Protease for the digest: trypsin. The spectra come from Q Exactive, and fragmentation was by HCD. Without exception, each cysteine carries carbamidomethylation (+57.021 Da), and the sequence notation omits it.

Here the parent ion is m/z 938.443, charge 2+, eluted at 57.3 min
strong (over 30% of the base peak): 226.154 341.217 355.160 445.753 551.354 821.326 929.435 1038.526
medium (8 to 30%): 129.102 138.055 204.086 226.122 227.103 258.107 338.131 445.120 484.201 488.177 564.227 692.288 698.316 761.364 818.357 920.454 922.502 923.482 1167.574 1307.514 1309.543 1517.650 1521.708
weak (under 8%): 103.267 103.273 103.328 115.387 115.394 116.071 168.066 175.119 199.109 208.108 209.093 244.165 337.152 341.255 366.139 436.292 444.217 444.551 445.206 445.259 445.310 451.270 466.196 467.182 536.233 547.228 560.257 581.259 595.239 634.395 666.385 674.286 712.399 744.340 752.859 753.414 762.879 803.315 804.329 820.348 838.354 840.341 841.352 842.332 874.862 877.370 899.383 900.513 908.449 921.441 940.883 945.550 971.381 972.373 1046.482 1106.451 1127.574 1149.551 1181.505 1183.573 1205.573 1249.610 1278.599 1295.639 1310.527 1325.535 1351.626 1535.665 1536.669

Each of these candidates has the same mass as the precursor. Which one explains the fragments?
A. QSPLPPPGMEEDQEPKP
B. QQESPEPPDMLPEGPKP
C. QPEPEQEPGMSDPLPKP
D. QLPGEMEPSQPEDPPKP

Chosen: C (QPEPEQEPGMSDPLPKP).

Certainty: 98%
Fragment matches:
ion	m/z
y1	116.071
internal PE-CO	199.109
b2-H2O	208.108
b2-NH3	209.093
b2	226.122
y2-H2O	226.154
internal PE	227.103
y2	244.165
internal EQ	258.107
b3-H2O	337.152
b3-NH3	338.131
y3	341.217
b3	355.160
y4-H2O	436.292
internal EPEQ	484.201
internal PGMSD	488.177
y5	551.354
b5-NH3	564.227
b5	581.259
y6	666.385
b6-NH3	692.288
y14-NH3++	752.859
y7	753.414
y14++	761.364
b7-H2O	820.348
b7-NH3	821.326
b7	838.354
prec-H2O++	929.435
y10	1038.526
b10-NH3	1106.451
y11-H2O	1149.551
y11	1167.574
y12-NH3	1278.599
y12	1295.639
b12-H2O	1307.514
b12	1325.535
b14-H2O	1517.650
y14	1521.708
b14	1535.665
b14 M+1	1536.669